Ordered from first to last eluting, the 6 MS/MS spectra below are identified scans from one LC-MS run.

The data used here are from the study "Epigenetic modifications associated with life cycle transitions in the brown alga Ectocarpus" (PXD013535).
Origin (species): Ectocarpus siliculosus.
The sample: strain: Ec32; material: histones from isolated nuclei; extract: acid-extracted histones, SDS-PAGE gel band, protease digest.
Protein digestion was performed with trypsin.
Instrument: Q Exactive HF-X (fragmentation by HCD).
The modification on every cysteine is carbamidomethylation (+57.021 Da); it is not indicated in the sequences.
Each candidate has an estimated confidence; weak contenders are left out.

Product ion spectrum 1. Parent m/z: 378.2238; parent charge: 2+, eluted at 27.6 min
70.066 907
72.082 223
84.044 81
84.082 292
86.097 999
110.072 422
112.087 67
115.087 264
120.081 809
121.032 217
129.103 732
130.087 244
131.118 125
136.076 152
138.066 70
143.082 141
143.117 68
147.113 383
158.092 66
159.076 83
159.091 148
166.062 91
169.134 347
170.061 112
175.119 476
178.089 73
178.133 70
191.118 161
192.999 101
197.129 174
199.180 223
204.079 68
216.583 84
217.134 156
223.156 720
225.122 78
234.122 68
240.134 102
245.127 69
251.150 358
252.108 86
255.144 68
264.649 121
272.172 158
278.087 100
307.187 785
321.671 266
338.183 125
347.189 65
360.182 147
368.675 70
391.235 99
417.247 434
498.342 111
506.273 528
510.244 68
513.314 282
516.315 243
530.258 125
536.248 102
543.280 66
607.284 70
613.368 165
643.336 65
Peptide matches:
#1 AAPVLER (confidence 90%)
Labelled peaks: 70.066 is immonium P, 72.082 is immonium V, 84.044 is immonium E-H2O, 86.097 is immonium L/I, 112.087 is immonium R-NH3, 115.087 is a2, 143.082 is b2, 158.092 is y1-NH3, 175.119 is y1, 240.134 is b3, 307.187 is y5²⁺, 417.247 is y3, 516.315 is y4, 613.368 is y5

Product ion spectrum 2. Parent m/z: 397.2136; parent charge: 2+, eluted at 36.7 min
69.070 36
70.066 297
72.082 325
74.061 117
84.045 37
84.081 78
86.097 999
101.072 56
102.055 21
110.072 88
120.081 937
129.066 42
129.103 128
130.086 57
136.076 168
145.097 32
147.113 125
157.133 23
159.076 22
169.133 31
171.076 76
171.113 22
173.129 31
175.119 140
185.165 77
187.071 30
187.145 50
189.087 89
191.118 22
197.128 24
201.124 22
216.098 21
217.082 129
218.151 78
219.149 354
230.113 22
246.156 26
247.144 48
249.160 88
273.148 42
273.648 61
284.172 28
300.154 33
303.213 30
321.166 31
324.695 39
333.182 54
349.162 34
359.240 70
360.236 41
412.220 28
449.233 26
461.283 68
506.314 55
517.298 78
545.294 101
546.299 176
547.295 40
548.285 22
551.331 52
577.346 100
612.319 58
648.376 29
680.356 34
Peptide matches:
#1 TDAFLAR (confidence 98%)
Labelled peaks: 74.061 is a1, 86.097 is immonium L/I, 120.081 is immonium F, 159.076 is internal DA-CO, 175.119 is y1, 187.071 is internal DA, 189.087 is a2, 217.082 is b2, 246.156 is y2, 359.240 is y3, 506.314 is y4, 577.346 is y5

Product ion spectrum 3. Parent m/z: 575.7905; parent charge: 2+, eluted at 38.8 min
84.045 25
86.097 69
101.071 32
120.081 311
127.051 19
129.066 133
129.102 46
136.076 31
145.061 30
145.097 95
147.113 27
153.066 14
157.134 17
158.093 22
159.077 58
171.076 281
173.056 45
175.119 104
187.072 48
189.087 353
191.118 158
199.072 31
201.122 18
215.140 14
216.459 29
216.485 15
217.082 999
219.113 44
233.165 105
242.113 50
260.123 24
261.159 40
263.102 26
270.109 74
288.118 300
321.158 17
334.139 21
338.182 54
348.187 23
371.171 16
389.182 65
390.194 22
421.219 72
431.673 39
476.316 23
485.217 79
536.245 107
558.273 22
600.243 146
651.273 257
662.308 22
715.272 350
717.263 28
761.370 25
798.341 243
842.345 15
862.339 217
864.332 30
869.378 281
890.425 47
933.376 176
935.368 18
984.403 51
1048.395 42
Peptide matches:
#1 FLEVNAENSK (confidence 90%)
Labelled peaks: 84.045 is immonium E-H2O, 86.097 is immonium L/I, 120.081 is immonium F, 129.102 is y1-H2O, 147.113 is y1, 233.165 is a2, 261.159 is b2, 348.187 is y3, 662.308 is y6, 761.370 is y7, 890.425 is y8

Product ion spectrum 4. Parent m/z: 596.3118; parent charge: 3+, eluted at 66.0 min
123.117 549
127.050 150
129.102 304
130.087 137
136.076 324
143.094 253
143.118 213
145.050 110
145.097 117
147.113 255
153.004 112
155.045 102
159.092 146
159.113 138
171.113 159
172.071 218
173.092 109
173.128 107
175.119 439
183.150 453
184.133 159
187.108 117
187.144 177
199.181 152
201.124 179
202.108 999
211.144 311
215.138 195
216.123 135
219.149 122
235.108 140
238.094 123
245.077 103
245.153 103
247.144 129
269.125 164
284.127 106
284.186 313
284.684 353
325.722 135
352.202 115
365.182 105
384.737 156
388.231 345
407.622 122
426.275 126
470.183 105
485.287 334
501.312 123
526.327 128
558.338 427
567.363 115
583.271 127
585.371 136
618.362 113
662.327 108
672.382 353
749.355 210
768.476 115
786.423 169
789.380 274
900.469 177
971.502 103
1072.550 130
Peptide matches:
#1 GNPLFSVTANNNGINVR (confidence 99%)
Labelled peaks: 155.045 is b2-NH3, 172.071 is b2, 175.119 is y1, 269.125 is b3, 365.182 is b4-NH3, 388.231 is y3, 501.312 is y4, 558.338 is y5, 672.382 is y6, 786.423 is y7, 900.469 is y8, 971.502 is y9, 1072.550 is y10

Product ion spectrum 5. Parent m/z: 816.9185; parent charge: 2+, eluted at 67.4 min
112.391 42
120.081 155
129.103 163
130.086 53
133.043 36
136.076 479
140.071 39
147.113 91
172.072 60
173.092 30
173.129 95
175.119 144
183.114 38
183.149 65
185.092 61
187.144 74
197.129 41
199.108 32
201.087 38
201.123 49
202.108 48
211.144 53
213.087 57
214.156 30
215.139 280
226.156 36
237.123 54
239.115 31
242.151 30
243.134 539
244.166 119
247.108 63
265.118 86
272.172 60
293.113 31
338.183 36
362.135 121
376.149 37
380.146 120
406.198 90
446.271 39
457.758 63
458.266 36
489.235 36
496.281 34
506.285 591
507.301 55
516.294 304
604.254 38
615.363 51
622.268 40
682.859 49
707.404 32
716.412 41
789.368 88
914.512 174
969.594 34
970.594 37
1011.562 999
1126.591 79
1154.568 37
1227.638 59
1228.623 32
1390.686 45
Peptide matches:
#1 IEYTDPPTTVPFPR (confidence 99%)
Labelled peaks: 120.081 is immonium F, 136.076 is immonium Y, 173.129 is internal TV-CO, 175.119 is y1, 183.114 is internal TV-H2O, 185.092 is internal DP-CO, 197.129 is internal VP, 199.108 is internal PT, 201.123 is internal TV, 213.087 is internal DP, 215.139 is a2, 237.123 is internal YT-CO, 243.134 is b2, 247.108 is internal YT-H2O, 265.118 is internal YT, 272.172 is y2, 293.113 is internal EY, 362.135 is internal YTD-H2O, 380.146 is internal YTD, 406.198 is b3, 457.758 is y8²⁺, 489.235 is b4-H2O, 496.281 is internal PPTTV, 506.285 is y9²⁺, 516.294 is y4, 615.363 is y5, 622.268 is b5, 716.412 is y6, 914.512 is y8, 1011.562 is y9, 1126.591 is y10, 1227.638 is y11

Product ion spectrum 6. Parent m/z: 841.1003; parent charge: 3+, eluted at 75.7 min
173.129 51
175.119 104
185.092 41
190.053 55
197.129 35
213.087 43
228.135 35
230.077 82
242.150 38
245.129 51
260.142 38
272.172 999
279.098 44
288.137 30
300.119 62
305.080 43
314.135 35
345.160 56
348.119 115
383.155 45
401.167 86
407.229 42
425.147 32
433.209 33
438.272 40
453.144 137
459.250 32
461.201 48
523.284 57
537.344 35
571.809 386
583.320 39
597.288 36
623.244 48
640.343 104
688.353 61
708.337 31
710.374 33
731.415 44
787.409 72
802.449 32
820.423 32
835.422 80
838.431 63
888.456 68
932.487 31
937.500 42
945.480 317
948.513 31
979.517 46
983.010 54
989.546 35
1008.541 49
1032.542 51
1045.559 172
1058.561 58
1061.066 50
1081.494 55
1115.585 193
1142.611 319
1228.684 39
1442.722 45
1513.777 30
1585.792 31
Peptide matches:
#1 SPDTPVLQVAAGNEPPLFTQHFR (confidence 99%)
Labelled peaks: 175.119 is y1, 185.092 is b2, 242.150 is internal VAA, 300.119 is b3, 314.135 is internal PDT, 383.155 is b4-H2O, 401.167 is b4, 438.272 is internal PVLQ, 459.250 is y3, 523.284 is y8²⁺, 537.344 is internal PVLQV, 571.809 is y9²⁺, 597.288 is b6, 688.353 is y5, 710.374 is b7, 820.423 is b8-H2O, 835.422 is y6, 838.431 is b8, 937.500 is b9, 948.513 is y7, 1008.541 is b10, 1045.559 is y8, 1061.066 is y19²⁺, 1142.611 is y9, 1442.722 is y12